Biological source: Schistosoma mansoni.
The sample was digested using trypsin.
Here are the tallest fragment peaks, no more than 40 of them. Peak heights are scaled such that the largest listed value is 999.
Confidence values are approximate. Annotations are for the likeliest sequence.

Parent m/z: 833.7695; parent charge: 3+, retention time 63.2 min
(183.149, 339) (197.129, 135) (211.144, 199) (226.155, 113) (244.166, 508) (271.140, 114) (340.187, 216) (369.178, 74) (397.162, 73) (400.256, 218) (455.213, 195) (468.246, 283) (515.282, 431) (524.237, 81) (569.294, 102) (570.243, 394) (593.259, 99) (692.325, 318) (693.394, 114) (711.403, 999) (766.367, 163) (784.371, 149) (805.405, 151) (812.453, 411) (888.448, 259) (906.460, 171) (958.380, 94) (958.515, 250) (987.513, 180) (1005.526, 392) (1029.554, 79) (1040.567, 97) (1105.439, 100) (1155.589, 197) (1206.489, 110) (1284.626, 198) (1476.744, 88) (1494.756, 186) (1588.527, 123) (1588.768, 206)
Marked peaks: y2 at 244.166, y4 at 400.256, y5 at 515.282, y7 at 711.403, y8 at 812.453, y10 at 1040.567, y11 at 1155.589, y12 at 1284.626, y14 at 1494.756, b5 at 593.259, b6 at 692.325, b7 at 805.405, b8 at 906.460, b9 at 1005.526, y2-H2O at 226.155, y11-H2O^2 at 569.294, y14-H2O at 1476.744, b8-H2O at 888.448, b9-H2O at 987.513, internal-PL-CO at 183.149, internal-VP at 197.129, internal-PL at 211.144, internal-PLE at 340.187, internal-PVN[Deamidated]G at 369.178, internal-PLED at 455.213, internal-PVN[Deamidated]GV at 468.246, internal-PLEDD at 570.243
Call: FSKDDVITVPLEDDLTPVN[Deamidated]GVPK, probability 99%
Elemental formula: C112H179N25O39; Calculated monoisotopic mass: 2498.2792 Da; Error: +3.0 ppm; Matched intensity: 81%; From protein: NADH dehydrogenase [ubiquinone] iron-sulfur protein 4, mitochondrial (A0A3Q0KCV2); Location: 38-60; Organism: Schistosoma mansoni; Measured neutral mass: 2498.287 Da